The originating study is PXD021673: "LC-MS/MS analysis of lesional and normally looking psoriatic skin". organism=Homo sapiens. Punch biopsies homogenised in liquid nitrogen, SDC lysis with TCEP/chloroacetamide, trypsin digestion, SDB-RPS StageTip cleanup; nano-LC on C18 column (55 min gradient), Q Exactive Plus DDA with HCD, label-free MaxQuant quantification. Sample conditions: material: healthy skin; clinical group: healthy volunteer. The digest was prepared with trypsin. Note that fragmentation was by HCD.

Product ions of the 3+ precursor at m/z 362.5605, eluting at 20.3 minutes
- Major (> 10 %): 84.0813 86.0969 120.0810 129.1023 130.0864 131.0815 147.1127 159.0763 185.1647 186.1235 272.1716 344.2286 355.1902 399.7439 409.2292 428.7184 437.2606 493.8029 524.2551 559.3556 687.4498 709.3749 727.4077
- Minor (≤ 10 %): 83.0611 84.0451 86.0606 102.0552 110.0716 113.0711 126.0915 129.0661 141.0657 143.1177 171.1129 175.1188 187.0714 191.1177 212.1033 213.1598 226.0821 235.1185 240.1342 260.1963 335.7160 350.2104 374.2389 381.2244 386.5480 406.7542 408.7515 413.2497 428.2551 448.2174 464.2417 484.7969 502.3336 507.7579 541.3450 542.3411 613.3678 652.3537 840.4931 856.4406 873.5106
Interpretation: VLGEKGKNIK (99%)
Calculated mass: 1084.6604 Da; Cleavages seen: 9 of 9; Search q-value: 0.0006; From protein: Pyruvate kinase PKM (PKM, P14618); Position in protein: 257-266; Organism: Homo sapiens
Assignments: 84.0451 immonium E-H2O, 84.0813 immonium K-NH3, 86.0969 immonium L/I, 102.0552 immonium E, 129.1023 y1-H2O, 130.0864 y1-NH3, 143.1177 int(LG-CO), 147.1127 y1, 171.1129 int(LG), 185.1647 a2, 186.1235 int(KG), 187.0714 int(GE), 213.1598 b2, 260.1963 y2, 335.7160 y6-NH3++, 344.2286 y6++, 374.2389 y3, 399.7439 y7-H2O++, 408.7515 y7++, 413.2497 int(GKNI), 428.2551 y8-H2O++, 437.2606 y8++, 484.7969 y9-H2O++, 493.8029 y9++, 502.3336 y4, 559.3556 y5, 687.4498 y6, 873.5106 y8
Probable co-eluting peptide: ASAFGKDHPR, 3+, precursor 362.52. Ions: 159.0763 b2, 175.1188 y1, 272.1716 y2, 409.2292 y3, 524.2551 y4, 652.3537 y5, 709.3749 y6, 856.4406 y7